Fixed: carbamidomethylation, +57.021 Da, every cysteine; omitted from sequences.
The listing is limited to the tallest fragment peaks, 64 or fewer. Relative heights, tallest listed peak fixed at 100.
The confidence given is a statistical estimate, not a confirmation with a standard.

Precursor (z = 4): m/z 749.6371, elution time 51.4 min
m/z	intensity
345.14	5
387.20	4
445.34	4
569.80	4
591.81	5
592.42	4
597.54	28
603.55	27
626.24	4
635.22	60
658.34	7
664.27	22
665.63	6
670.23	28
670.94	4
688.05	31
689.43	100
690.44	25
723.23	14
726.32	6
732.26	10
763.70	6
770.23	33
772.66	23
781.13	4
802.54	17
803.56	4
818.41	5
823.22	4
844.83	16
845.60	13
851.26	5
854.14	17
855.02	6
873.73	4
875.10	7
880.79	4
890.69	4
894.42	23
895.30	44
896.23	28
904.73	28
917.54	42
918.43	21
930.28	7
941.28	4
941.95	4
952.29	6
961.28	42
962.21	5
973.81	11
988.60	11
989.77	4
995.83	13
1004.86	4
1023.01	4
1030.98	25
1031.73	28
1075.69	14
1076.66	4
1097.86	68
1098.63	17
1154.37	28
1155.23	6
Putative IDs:
* RFNEEAAKLGDVNVYTISADLPFAQAR [0.99]
Formula: C133H207N37O42 | Calculated monoisotopic mass: 2994.5199 Da | Intensity explained: 55% | Bonds covered: 12 of 26
Assigned peaks:
445.34: y4
592.42: y5
603.55: b16^3
658.34: b5-H2O
670.23: b18^3
689.43: y6
690.44: y6 13C
723.23: b13^2
732.26: b20^3
772.66: b14^2
802.54: y7
803.56: y7 13C
818.41: b7
854.14: b15^2
904.73: b16^2
917.54: y8
918.43: y8 13C
961.28: b17^2
988.60: y9
989.77: y9 13C
995.83: b18-H2O^2
1030.98: b19-H2O^2
1075.69: y10
1076.66: y10 13C
1097.86: b20^2
1154.37: b21^2

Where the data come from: Species: Bacillus subtilis subsp. subtilis str. 168. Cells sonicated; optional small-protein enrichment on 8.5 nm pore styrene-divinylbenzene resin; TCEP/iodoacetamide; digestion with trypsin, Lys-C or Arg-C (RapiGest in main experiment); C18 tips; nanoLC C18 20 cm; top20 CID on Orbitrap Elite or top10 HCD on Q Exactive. Recorded for this sample: strain: 168 trp+; material: cells (intracellular proteins); extract: Arg-C digest; method: LTQ Orbitrap Elite, CID. Proteolysis was carried out with trypsin. Precursors were fragmented using CID. Fragment masses are of low resolution, good to about 0.5 m/z.